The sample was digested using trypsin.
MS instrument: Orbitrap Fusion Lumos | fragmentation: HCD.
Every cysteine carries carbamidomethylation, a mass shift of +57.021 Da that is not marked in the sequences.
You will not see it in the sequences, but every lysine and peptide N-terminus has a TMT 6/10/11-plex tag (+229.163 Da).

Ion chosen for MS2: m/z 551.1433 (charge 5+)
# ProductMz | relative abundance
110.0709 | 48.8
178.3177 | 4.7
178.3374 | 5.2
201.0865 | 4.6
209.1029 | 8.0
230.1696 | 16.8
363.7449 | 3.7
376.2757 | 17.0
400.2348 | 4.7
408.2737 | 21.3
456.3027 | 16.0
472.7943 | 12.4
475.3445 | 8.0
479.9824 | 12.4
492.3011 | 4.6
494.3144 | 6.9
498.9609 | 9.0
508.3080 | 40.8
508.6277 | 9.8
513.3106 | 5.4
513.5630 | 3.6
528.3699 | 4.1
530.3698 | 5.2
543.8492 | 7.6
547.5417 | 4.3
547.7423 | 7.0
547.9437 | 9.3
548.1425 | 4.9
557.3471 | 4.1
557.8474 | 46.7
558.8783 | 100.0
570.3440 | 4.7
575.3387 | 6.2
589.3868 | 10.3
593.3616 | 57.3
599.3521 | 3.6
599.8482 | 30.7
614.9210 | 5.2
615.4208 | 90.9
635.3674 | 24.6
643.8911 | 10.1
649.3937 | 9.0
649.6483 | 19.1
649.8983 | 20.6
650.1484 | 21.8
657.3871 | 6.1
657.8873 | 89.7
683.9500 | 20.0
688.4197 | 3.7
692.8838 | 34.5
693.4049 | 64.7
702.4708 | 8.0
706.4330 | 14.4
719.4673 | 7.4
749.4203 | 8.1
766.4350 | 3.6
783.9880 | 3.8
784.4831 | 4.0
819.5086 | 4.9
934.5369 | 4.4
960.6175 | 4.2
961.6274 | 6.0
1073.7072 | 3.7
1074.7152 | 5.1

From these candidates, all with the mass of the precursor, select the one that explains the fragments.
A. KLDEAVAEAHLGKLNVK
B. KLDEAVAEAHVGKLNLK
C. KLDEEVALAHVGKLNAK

Answer: A

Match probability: 0.99
Peak labels: imm(H) 110.0709; internal EA 201.0865; internal AH 209.1029; whole tag 230.1696; y1 376.2757; b3²⁺ 408.2737; y8³⁺ 456.3027; b4²⁺ 472.7943; y2 475.3445; y9³⁺ 479.9824; b5²⁺ 508.3080; internal LGK 528.3699; y5²⁺ 530.3698; prec-H2O⁵⁺ 547.5417; prec-NH3⁵⁺ 547.7423; prec-NH3⁵⁺ M+1 547.9437; prec-NH3⁵⁺ M+2 548.1425; b6²⁺ 557.8474; y6²⁺ 558.8783; y3 589.3868; b7²⁺ 593.3616; y7²⁺ 615.4208; b8²⁺ 657.8873; y8²⁺ 683.9500; b9²⁺ 693.4049; y4 702.4708; y9²⁺ 719.4673; y10²⁺ 783.9880; y10²⁺ M+1 784.4831; y11²⁺ 819.5086